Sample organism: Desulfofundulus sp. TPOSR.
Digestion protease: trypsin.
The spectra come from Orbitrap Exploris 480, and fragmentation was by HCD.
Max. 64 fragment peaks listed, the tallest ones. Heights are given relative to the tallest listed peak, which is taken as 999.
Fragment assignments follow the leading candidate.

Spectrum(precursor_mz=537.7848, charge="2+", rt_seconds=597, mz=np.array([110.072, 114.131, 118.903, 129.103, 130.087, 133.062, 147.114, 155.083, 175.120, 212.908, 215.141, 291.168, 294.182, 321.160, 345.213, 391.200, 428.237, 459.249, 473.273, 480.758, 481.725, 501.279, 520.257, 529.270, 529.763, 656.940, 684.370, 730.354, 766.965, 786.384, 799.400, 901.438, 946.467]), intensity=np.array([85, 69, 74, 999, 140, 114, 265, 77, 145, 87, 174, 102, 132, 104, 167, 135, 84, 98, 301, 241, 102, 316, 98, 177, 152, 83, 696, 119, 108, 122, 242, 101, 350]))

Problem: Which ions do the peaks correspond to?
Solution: y1-H2O (129.10) | y1-NH3 (130.09) | y1 (147.11) | y3 (345.21) | b3 (391.20) | prec-NH3^2 (529.27) | y6 (684.37) | b6 (730.35) | y7 (799.40) | y8 (946.47)

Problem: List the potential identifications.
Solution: KFDPQNPTK - firm, 99%

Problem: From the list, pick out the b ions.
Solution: b3 and b6.

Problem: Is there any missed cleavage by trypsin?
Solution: Yes; the enzyme missed 1, after K1.